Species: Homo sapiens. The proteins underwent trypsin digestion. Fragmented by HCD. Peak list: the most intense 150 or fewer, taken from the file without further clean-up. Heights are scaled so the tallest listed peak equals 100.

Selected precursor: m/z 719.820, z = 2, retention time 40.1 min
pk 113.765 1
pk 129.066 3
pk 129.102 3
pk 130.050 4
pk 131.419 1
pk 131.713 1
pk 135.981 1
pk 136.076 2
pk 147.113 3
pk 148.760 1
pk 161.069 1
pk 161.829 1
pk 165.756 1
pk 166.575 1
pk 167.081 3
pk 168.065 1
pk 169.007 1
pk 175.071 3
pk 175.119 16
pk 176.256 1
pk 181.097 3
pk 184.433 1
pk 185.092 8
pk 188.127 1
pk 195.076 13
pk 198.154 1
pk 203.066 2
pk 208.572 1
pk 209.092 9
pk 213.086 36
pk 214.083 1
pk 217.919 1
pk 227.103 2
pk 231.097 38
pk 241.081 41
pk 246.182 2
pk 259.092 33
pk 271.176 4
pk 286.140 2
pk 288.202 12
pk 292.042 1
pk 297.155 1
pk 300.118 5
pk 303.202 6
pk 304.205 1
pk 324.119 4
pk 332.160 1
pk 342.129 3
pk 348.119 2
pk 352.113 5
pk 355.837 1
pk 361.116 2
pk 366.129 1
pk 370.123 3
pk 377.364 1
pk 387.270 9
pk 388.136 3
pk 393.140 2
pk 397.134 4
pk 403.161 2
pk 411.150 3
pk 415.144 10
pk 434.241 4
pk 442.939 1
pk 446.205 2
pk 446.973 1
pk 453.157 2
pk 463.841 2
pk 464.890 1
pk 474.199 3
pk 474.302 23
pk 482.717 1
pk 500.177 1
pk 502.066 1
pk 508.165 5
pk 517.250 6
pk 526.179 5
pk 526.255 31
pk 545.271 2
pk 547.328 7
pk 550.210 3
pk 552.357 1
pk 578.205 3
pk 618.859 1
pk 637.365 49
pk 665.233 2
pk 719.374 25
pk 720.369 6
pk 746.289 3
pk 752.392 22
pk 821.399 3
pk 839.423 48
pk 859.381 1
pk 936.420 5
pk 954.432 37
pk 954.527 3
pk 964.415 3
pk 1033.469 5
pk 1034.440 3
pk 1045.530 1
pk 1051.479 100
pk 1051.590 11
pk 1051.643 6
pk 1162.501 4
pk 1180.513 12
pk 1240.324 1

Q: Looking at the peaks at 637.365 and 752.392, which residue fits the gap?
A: The spacing comes out at 115.027. That corresponds to aspartate (D), residue mass 115.027.

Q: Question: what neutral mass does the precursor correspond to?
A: 1437.625 Da, which is the difference m/z − 1.00728 multiplied by 2.

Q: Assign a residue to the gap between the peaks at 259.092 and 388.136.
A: The spacing comes out at 129.044. That corresponds to glutamate (E), residue mass 129.043.

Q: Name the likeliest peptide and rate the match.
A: EEEPDSDYSVIR (prob. 99%)

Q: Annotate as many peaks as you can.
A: 136.076 imm. Y, 175.071 int(DS-CO), 175.119 y1+, 185.092 int(PD-CO), 203.066 int(DS), 209.092 int(EP-H2O), 213.086 int(PD), 227.103 int(EP), 231.097 a2+, 241.081 b2-H2O+, 259.092 b2+, 271.176 y2-NH3+, 288.202 y2+, 300.118 int(PDS), 324.119 int(EPD-H2O), 342.129 int(EPD), 348.119 int(SDY-H2O), 366.129 int(SDY), 370.123 b3-H2O+, 387.270 y3+, 388.136 b3+, 415.144 int(PDSD), 453.157 int(SDYS), 474.302 y4+, 517.250 y9-H2O++, 526.255 y9++, 578.205 int(PDSDY), 637.365 y5+, 752.392 y6+, 839.423 y7+